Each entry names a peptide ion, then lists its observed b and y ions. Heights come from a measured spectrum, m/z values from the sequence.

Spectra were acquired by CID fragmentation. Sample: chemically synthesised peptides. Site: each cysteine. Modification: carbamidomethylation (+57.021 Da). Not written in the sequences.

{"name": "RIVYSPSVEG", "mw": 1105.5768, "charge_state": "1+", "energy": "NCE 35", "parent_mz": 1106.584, "peak_list": [[488.235, 5.0, "y_5"], [532.324, 7.0, "b_4"], [575.267, 2.0, "y_6"], [619.356, 10.0, "b_5"], [716.409, 1.0, "b_6"], [738.330, 1.0, "y_7"], [803.441, 6.0, "b_7"], [902.509, 7.0, "b_8"], [1031.552, 100.0, "b_9"]]}

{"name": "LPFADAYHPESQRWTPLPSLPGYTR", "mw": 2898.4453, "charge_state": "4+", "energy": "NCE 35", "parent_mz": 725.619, "peak_list": [[297.156, 11.4, "y_5++"], [445.740, 15.9, "y_8++"], [458.222, 2.3, "b_8++"], [496.251, 4.5, "y_4"], [593.304, 56.8, "y_5"], [601.332, 4.5, "y_11++"], [632.972, 11.4, "b_16+++"], [662.346, 15.9, "y_17+++"], [670.667, 27.3, "b_17+++"], [694.372, 6.8, "y_12++"], [703.018, 2.3, "b_18+++"], [706.388, 4.5, "y_6"], [708.032, 6.8, "y_18+++"], [732.029, 4.5, "b_19+++"], [769.723, 4.5, "b_20+++"], [778.377, 2.3, "b_7"], [786.066, 18.2, "y_20+++"], [793.420, 4.5, "y_7"], [802.074, 4.5, "b_21+++"], [824.408, 29.5, "y_21+++"], [848.087, 34.1, "y_22+++"], [879.968, 4.5, "y_15++"], [890.473, 22.7, "y_8"], [897.110, 100.0, "y_23+++"], [900.429, 13.6, "b_15++"], [915.436, 9.1, "b_8"], [929.461, 47.7, "y_24+++"], [948.955, 11.4, "b_16++"], [993.016, 34.1, "y_17++"], [1005.497, 29.5, "b_17++"], [1061.545, 2.3, "y_18++"], [1097.539, 13.6, "b_19++"], [1100.610, 4.5, "y_10"], [1154.081, 11.4, "b_20++"]]}

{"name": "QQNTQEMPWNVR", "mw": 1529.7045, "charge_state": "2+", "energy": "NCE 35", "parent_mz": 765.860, "peak_list": [[274.187, 3.1, "y_2"], [388.230, 6.2, "y_3"], [472.215, 1.6, "b_4"], [574.310, 3.1, "y_4"], [600.274, 4.7, "b_5"], [637.801, 1.6, "y_10++"], [671.362, 100.0, "y_5"], [701.830, 3.1, "y_11++"], [729.316, 9.4, "b_6"], [802.403, 28.1, "y_6"], [860.357, 9.4, "b_7"], [931.445, 21.9, "y_7"], [1059.504, 7.8, "y_8"], [1143.489, 3.1, "b_9"], [1160.552, 3.1, "y_9"], [1257.532, 3.1, "b_10"], [1274.595, 7.8, "y_10"], [1356.600, 3.1, "b_11"]]}

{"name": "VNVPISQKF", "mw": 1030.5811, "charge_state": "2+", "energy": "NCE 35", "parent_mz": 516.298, "peak_list": [[166.086, 6.0, "y_1"], [214.119, 43.0, "b_2"], [294.181, 8.0, "y_2"], [313.187, 30.0, "b_3"], [360.208, 3.0, "y_6++"], [410.240, 9.0, "b_4"], [422.240, 2.0, "y_3"], [433.758, 34.0, "b_8++"], [466.764, 2.0, "y_8++"], [509.272, 9.0, "y_4"], [523.324, 3.0, "b_5"], [610.356, 2.0, "b_6"], [622.356, 3.0, "y_5"], [719.409, 100.0, "y_6"], [738.414, 8.0, "b_7"], [818.477, 17.0, "y_7"], [866.509, 7.0, "b_8"], [932.520, 1.0, "y_8"]]}